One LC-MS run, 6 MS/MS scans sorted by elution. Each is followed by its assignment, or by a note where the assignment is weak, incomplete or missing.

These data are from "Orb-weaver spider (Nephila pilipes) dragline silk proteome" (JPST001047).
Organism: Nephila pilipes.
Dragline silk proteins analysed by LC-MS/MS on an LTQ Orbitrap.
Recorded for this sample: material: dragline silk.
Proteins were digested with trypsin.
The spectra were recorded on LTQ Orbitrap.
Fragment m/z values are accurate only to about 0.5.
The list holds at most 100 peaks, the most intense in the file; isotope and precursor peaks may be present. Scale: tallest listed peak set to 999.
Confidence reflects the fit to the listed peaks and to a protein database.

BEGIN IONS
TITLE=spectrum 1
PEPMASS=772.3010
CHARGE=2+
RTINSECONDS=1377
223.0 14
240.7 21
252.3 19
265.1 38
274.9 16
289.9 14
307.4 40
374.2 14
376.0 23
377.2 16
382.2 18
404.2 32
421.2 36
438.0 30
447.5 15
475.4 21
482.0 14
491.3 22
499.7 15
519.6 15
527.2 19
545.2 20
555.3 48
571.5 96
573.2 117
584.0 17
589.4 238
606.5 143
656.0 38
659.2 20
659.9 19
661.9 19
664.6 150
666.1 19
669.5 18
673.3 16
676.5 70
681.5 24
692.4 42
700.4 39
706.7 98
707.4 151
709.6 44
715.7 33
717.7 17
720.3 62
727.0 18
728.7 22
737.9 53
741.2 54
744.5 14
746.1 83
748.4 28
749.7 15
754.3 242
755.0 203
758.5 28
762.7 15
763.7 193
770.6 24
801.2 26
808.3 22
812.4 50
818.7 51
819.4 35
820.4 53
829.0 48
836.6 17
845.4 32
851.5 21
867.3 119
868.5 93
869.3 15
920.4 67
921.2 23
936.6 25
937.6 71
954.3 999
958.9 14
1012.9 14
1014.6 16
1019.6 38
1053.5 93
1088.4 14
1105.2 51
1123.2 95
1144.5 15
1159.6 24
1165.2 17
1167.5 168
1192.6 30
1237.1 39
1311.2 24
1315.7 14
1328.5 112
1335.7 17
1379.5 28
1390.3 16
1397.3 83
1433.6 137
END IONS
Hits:
* N[+0.9840]TC[+57.0215]NVSC[+57.0215]TGQNC[+57.0215]K | 65%
* NTC[+57.0215]N[+0.9840]VSC[+57.0215]TGQNC[+57.0215]K | 30%
The site of the modification is ambiguous.
Organism: Nephila pilipes
Observed mass: 1542.587 Da
Assignments, taking the likeliest candidate:
- y3-NH3, 404.2
- y3, 421.2
- b4, 491.3
- b5-NH3, 573.2
- y5, 606.5
- b6-H2O, 659.2
- y11++, 664.6
- y6, 707.4
- b7-NH3, 820.4
- y7, 867.3
- b8-H2O, 920.4
- y8, 954.3
- y9, 1053.5
- b10, 1123.2
- y10, 1167.5
- b12-H2O, 1379.5
- b12, 1397.3

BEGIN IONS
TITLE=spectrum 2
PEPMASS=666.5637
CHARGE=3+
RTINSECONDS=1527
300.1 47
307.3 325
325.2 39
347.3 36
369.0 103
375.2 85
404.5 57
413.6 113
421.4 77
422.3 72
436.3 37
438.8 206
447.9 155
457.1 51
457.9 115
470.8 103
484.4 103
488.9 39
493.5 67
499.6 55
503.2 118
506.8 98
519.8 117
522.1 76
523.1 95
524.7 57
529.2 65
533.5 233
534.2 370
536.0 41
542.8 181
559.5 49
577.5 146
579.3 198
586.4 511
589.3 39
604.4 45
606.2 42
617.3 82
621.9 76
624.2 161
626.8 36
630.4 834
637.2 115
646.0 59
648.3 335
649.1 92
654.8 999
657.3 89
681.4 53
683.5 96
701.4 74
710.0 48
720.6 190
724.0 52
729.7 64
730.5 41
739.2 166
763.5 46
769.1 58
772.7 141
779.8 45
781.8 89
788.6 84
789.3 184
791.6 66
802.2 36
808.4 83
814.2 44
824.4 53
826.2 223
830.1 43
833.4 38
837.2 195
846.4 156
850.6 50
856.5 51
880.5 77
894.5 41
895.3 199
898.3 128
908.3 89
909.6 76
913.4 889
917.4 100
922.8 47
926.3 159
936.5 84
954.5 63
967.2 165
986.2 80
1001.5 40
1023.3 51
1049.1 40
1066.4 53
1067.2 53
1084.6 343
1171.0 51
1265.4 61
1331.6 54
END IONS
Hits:
* C[+57.0215]DC[+57.0215]SN[+0.9840]TC[+57.0215]SVSC[+57.0215]SGTNC[+57.0215]K | 70%
Observed mass: 1996.669 Da
Assignments:
- y2, 307.3
- y9++, 506.8
- b4, 523.1
- b9-H2O++, 534.2
- y5, 579.3
- b10++, 586.4
- y11++, 630.4
- y6-H2O, 648.3
- y6-H2O 13C, 649.1
- b6, 739.2
- y14++, 781.8
- b14++, 789.3
- y7-H2O, 808.4
- y7, 826.2
- b15++, 846.4
- y8, 913.4
- b16-H2O++, 917.4
- b16++, 926.3
- b8, 986.2

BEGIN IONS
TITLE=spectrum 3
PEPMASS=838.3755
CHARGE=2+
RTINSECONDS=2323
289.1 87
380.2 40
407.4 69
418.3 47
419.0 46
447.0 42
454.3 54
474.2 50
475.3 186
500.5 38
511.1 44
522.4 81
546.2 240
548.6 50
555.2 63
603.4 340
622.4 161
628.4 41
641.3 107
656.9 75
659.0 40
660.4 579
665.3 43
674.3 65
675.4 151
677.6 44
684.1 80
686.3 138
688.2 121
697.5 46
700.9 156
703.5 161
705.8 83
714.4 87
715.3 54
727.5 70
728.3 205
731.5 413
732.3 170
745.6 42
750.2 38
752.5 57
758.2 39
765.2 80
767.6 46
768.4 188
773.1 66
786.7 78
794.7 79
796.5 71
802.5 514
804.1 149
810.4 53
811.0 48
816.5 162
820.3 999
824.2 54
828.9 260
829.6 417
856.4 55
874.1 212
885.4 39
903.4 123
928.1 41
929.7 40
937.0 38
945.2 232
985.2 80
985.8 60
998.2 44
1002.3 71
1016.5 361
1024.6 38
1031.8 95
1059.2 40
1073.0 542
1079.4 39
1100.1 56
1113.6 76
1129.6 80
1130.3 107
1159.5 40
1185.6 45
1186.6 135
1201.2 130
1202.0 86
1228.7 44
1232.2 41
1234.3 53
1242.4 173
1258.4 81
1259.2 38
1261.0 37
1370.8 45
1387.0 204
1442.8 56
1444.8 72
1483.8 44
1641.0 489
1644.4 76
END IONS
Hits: unknown
Observed mass: 1674.736 Da

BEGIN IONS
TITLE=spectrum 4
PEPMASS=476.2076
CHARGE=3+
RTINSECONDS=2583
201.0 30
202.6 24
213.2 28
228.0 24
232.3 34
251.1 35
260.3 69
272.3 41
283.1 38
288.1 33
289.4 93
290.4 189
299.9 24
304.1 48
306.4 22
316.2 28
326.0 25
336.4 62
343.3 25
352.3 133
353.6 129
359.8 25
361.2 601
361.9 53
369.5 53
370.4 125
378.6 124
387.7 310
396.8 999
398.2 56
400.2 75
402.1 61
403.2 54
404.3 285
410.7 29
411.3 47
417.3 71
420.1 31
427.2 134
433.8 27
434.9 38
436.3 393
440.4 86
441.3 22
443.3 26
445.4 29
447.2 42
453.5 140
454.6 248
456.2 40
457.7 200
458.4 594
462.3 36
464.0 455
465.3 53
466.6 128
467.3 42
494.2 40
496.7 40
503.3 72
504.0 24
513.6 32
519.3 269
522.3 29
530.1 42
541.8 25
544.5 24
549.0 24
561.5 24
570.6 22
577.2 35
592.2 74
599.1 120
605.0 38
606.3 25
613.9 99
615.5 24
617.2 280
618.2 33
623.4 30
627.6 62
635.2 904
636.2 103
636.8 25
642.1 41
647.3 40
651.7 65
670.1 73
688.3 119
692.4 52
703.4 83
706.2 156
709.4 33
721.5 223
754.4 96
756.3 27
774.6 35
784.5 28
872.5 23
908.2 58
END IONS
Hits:
* AESFSIAN[+0.9840]SDGN[+0.9840]GR | 95%
Mods: deamidation on N8 and deamidation on N12
Organism: Nephila pilipes
Observed mass: 1425.601 Da
Assignments:
- y2, 232.3
- b3, 288.1
- y7-H2O++, 352.3
- b7++, 353.6
- y7++, 361.2
- y8++, 396.8
- y4, 404.3
- y9++, 453.5
- b9++, 454.6
- y5, 519.3
- b5, 522.3
- y6, 606.3
- y12++, 613.9
- b6, 635.2
- b6 13C, 636.2
- b7-H2O, 688.3
- y7-H2O, 703.4
- y7, 721.5

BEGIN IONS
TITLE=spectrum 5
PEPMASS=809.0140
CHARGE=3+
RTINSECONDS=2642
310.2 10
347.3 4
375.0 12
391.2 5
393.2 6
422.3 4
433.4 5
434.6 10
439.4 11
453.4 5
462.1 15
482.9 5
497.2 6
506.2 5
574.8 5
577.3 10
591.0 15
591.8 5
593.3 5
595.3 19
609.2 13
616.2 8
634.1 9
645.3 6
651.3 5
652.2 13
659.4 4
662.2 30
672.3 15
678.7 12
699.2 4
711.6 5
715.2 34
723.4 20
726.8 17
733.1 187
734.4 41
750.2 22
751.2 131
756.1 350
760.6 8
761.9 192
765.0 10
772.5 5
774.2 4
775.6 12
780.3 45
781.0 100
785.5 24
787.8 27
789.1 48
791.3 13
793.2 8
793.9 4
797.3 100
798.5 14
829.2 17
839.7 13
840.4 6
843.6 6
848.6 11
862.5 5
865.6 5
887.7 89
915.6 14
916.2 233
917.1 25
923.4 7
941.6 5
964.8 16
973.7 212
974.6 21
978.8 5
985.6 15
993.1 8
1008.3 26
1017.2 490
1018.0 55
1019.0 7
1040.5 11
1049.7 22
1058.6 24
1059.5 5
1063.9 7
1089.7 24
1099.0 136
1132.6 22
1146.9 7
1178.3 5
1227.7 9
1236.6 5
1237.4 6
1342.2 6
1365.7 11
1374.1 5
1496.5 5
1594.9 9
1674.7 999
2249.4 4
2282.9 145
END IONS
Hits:
* AASYSDGVN[+0.9840]GEM[+15.9949]YAGAGRPDEYK | 40%
Observed mass: 2424.020 Da
Assignments:
- y20+++ or b8-H2O, 733.1
- b8, 751.2
- y21-H2O+++ or y21-NH3+++, 756.1
- y21+++, 761.9
- y14++, 780.3
- y22+++, 785.5
- y16++ or b18++, 887.7
- y17++, 916.2
- y18++, 973.7
- y19++, 1017.2
- b21-H2O++, 1049.7
- b21++, 1058.6
- y20-H2O++, 1089.7
- y15, 1674.7
- y21, 2282.9

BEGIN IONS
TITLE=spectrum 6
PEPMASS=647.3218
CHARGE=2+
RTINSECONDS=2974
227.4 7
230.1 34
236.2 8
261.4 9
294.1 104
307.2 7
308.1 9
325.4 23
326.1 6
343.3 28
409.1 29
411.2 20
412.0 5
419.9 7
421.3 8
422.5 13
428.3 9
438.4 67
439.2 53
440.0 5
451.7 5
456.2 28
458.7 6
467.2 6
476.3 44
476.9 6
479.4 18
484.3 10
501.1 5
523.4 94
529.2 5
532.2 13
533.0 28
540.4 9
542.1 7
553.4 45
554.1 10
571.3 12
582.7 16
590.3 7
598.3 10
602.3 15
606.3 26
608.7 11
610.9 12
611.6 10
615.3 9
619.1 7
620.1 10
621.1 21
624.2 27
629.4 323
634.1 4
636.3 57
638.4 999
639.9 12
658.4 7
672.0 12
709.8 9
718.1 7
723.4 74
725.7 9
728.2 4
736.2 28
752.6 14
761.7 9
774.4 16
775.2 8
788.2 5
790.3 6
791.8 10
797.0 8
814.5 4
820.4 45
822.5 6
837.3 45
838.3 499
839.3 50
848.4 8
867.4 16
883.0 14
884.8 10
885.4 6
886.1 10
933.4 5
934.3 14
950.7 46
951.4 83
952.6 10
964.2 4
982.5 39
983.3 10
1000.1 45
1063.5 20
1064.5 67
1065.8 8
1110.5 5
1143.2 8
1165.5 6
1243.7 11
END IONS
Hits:
* QTLIN[+0.9840]SINDM[+15.9949]K | 99%
Mods: deamidation on N5 and oxidation on M10
Organism: Nephila pilipes
Observed mass: 1292.629 Da
Assignments:
- b2, 230.1
- y2, 294.1
- b3, 343.3
- y3, 409.1
- b4, 456.2
- y8++, 476.3
- y4, 523.4
- y9++, 533.0
- b5-H2O, 553.4
- y5, 636.3
- precursor-H2O++, 638.4
- y6, 723.4
- y7-H2O, 820.4
- y7, 838.3
- y7 13C, 839.3
- y8, 951.4
- b9-H2O, 982.5
- y9, 1064.5